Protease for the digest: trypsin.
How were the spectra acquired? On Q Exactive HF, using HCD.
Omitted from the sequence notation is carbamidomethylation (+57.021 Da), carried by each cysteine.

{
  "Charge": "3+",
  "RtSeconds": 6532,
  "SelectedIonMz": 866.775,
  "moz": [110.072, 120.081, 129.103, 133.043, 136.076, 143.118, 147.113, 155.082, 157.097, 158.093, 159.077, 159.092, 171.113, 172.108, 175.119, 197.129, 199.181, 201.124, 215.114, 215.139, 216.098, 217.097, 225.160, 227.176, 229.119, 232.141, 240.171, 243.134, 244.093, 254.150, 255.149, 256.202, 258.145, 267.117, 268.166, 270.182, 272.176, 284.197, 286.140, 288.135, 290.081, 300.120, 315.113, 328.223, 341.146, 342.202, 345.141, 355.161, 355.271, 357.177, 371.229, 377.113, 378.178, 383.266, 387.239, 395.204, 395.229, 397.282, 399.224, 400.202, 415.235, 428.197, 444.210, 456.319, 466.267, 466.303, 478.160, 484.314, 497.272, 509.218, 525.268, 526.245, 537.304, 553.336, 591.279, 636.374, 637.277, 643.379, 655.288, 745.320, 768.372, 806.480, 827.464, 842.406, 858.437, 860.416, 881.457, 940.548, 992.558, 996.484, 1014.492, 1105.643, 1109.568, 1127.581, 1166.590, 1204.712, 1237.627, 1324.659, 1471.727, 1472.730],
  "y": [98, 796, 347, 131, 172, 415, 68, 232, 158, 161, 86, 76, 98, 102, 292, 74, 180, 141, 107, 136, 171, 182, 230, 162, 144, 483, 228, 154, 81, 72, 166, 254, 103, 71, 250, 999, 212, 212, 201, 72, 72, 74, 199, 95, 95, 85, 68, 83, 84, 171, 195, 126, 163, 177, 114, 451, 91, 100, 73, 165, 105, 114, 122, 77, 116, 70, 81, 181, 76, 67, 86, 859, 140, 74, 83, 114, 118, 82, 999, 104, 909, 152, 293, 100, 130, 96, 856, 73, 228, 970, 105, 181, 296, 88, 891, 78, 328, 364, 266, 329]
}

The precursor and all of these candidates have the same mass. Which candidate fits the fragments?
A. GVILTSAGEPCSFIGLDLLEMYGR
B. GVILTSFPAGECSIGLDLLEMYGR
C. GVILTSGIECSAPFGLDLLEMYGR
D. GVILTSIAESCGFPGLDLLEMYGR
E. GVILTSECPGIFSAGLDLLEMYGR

GVILTSECPGIFSAGLDLLEMYGR, candidate E. How many b and y ions does each candidate match? 15 for A, 15 for B, 15 for C, 15 for D and 20 for E.

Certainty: confident, 99%
Ions assigned:
120.081 imm F
129.103 a2
133.043 imm C(cam)
136.076 imm Y
143.118 int(GI-28)
155.082 int(PG)
157.097 b2
158.093 y1-17
159.077 int(SA)
171.113 int(GI)
175.119 y1
197.129 int(LT-18)
199.181 int(IL-28)
201.124 int(LD-28)
215.114 y2-17
215.139 int(LT)
216.098 int(SAG)
227.176 int(IL)
229.119 int(LD)
232.141 y2
243.134 int(LE)
268.166 int(PGI)
270.182 b3
286.140 int(GLD)
290.081 int(EC)
315.113 int(CPG)
328.223 int(ILT)
342.202 int(LDL)
355.271 a4
357.177 int(AGLD)
377.113 int(SEC)
378.178 y3-17
383.266 b4
395.204 y3
399.224 int(GLDL)
415.235 int(PGIF)
428.197 int(CPGI)
456.319 a5
466.303 b5-18
478.160 int(TSEC)
484.314 b5
509.218 y4-17
526.245 y4
553.336 b6-18
637.277 y5-18
655.288 y5
768.372 y6
842.406 b8-18
860.416 b8
881.457 y7
996.484 y8
1014.492 b10
1109.568 y9
1127.581 b11
1166.590 y10
1237.627 y11
1324.659 y12
1471.727 y13
1472.730 y13 M+1